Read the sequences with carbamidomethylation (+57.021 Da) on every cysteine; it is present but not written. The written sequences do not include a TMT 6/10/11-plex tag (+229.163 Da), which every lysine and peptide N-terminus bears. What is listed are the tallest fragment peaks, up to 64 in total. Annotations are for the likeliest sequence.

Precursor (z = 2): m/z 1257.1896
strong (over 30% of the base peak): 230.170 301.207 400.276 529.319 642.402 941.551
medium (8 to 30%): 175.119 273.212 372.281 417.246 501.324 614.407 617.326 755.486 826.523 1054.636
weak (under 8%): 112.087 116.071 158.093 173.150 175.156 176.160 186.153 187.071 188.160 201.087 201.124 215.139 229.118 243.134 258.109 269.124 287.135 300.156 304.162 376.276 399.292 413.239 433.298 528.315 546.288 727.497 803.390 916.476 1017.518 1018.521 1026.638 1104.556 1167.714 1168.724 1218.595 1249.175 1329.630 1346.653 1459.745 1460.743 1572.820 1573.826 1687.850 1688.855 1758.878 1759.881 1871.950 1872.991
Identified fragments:
175.12  y1
304.16  y2
417.25  y3
546.29  y4
617.33  y5
803.39  y7
916.48  y8
1017.52  y9
1104.56  y10
1218.60  y11
1346.65  y12
1459.75  y13
1572.82  y14
1687.85  y15
1758.88  y16
301.21  b1
400.28  b2
529.32  b3
642.40  b4
755.49  b5
826.52  b6
941.55  b7
1054.64  b8
1167.71  b9
158.09  y1-NH3
287.14  y2-NH3
1329.63  y12-NH3
273.21  a1
372.28  a2
501.32  a3
614.41  a4
727.50  a5
1026.64  a8
187.07  internal-AD
201.09  internal-EA
201.12  internal-VE-CO
215.14  internal-TL
229.12  internal-VE
243.13  internal-EI
258.11  internal-GEA
300.16  internal-LAD
413.24  internal-ILAD
112.09  imm R-NH3
230.17  tag ion
1018.52  y9 13C
1460.74  y13 13C
1573.83  y14 13C
1688.86  y15 13C
1759.88  y16 13C
First choice: AVEILADIIQNSTLGEAEIER (prob. 99%)
Modifications: only the fixed ones; Formula: C106[13C]4H186N27[15N]O38; Calculated mass: 2512.3587 Da; Explained intensity: 94%; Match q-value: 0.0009; Observed mass: 2512.365 Da

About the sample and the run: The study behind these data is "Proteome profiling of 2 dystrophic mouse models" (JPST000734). Species sampled: Mus musculus. Conditions of this sample: strain: C57BL/6 background; material: tibialis anterior muscle; health: mixed: healthy and Duchenne muscular dystrophy models; time: 80 weeks of age; multiplexed genotypes: wild type, mdx, mdx52 (3 mice each); fraction: IEF fraction 12. Proteins were subjected to digestion with trypsin. The instrument in this experiment was Q Exactive; ions were fragmented by HCD.